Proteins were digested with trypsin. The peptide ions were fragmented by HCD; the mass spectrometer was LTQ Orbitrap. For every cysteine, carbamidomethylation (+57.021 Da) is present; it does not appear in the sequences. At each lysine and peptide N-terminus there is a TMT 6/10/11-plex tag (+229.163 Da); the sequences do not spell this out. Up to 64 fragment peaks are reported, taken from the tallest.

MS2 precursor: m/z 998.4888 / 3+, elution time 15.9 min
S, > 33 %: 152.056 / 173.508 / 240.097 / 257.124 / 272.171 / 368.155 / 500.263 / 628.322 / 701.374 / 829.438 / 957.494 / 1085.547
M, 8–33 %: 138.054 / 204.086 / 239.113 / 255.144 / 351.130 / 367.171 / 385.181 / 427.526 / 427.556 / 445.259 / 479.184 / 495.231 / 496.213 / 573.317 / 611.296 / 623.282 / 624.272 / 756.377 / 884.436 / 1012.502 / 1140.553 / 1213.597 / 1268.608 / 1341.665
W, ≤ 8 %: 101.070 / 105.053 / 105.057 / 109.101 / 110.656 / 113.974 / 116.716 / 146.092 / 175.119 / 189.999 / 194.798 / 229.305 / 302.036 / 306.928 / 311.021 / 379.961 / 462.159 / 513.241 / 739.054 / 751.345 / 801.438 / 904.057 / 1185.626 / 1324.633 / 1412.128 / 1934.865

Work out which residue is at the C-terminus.
R (arginine).

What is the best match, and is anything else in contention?
SQQQQQQQQQQQQQQQQQPMPR (99%)

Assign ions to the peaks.
500.263 is y4, 701.374 is b4, 272.171 is y2, 957.494 is b6, 829.438 is b5, 257.124 is int QQ, 1085.547 is b7, 628.322 is y5, 385.181 is int QQQ, 573.317 is b3, 884.436 is y7, 1213.597 is b8, 756.377 is y6, 1012.502 is y8, 1268.608 is y10, 1140.553 is y9, 611.296 is y5-NH3, 255.144 is y2-NH3, 445.259 is b2, 1341.665 is b9, 175.119 is y1, 801.438 is a5, 1324.633 is b9-NH3, 513.241 is int QQQQ, 101.070 is immonium Q